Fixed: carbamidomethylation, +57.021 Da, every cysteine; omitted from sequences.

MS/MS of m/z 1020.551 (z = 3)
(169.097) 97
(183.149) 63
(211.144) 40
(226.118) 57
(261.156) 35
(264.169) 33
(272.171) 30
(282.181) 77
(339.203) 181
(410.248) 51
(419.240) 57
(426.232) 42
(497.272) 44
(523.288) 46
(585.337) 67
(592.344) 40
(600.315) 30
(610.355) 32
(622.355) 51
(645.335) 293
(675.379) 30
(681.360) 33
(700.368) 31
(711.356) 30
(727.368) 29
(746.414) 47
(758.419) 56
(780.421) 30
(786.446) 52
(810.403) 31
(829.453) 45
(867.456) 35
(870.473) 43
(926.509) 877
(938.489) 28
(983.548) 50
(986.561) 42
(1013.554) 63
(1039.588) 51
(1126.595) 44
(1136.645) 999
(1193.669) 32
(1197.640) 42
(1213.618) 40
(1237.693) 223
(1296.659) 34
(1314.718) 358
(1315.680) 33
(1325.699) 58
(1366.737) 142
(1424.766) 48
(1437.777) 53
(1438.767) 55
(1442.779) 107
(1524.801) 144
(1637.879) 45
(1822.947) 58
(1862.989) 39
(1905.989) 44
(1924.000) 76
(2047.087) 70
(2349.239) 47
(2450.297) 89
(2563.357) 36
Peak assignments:
- 272.171: y(2)
- 419.240: y(3)
- 645.335: y(5)
- 758.419: y(6)
- 829.453: y(7)
- 926.509: y(8)
- 1039.588: y(9)
- 1136.645: y(10)
- 1237.693: y(11)
- 1366.737: y(12)
- 1437.777: y(13)
- 1524.801: y(14)
- 1637.879: y(15)
- 1862.989: y(17)
- 2047.087: y(19)
- 2349.239: y(22)
- 2450.297: y(23)
- 2563.357: y(24)
- 1325.699: y(25)^2
- 169.097: b(2)
- 282.181: b(3)
- 497.272: b(5)
- 610.355: b(6)
- 1013.554: b(10)
- 1197.640: b(12)
- 1822.947: b(18)
- 1924.000: b(19)
- 264.169: b(3)-18
- 592.344: b(6)-18
- 780.421: b(8)-18
- 867.456: b(9)-18
- 1905.989: b(19)-18
- 183.149: internal PL-28
- 211.144: internal PL
- 226.118: internal PQ
- 339.203: internal PLQ
- 426.232: internal PLQS
- 523.288: internal PSPQL
Interpretation: APLQSLTSSKPSPQLSAETPIPALPEFPR (prob. 99%)
Modified residues: none
Chemical formula: C138H223N35O43
Theoretical neutral mass: 3058.6339 Da
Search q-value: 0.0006
Observed mass: 3058.631 Da
Order not fixed by the main ion series: A1-P2, S8-K10, P11-S12, P13-Q14, P25-E26, P28-R29

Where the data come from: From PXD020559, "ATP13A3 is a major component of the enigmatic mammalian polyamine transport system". Species: Cricetulus griseus. Proteolysis was carried out with trypsin. Data acquired on Q Exactive HF. Peaks come from MaxQuant's processed lists, in which most multiply charged fragments are given as 1+.